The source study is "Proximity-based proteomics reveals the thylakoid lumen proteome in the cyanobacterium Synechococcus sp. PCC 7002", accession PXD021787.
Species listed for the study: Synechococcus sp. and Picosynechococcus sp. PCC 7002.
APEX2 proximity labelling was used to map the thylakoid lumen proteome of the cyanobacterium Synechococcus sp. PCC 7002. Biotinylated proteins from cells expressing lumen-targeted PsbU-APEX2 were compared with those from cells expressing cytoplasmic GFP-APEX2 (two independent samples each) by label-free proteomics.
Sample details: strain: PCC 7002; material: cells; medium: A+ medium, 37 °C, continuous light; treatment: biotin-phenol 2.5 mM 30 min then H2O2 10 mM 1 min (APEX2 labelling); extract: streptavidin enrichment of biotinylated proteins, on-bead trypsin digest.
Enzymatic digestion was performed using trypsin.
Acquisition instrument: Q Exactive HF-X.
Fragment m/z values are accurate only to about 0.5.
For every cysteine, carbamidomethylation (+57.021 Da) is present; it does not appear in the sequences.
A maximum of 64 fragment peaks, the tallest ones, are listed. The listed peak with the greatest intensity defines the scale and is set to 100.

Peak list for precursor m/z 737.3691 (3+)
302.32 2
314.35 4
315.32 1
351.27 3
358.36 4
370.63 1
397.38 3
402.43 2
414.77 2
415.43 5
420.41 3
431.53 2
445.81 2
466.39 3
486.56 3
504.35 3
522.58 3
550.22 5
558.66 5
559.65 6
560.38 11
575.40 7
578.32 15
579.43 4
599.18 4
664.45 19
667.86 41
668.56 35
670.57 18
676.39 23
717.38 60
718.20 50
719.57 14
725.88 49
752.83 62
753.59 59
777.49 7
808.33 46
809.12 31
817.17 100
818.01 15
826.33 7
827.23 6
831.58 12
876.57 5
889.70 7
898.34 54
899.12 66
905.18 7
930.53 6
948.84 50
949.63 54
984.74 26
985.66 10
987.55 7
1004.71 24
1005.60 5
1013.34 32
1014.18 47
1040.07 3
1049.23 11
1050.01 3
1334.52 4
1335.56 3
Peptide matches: {"LAETYQAVPIVADVHHN(+0.98)GM(+15.99)K": "fairly confident, 95%"}
Theoretical neutral mass: 2209.0838 Da; Matched intensity: 45%; Protein match: 4-hydroxy-3-methylbut-2-en-1-yl diphosphate synthase (ferredoxin) (ispG, B1XHZ7); Precursor neutral mass: 2209.085 Da; Residues whose order the peaks leave open: P9-D13, V14-H16, G18-K20
Fragment ions: 314.35 b3, 351.27 y3, 420.41 y7++, 466.39 y4, 560.38 b5-H2O, 578.32 b5, 579.43 b5 isotope, 667.86 y12++, 676.39 y18+++, 717.38 y13++, 752.83 y14++, 777.49 b7, 817.17 y15++, 876.57 b8, 898.34 y16++, 930.53 b17++, 948.84 y17++, 1004.71 y18-H2O++, 1013.34 y18++, 1040.07 y19-H2O++, 1049.23 y19++, 1334.52 y12, 1335.56 y12 isotope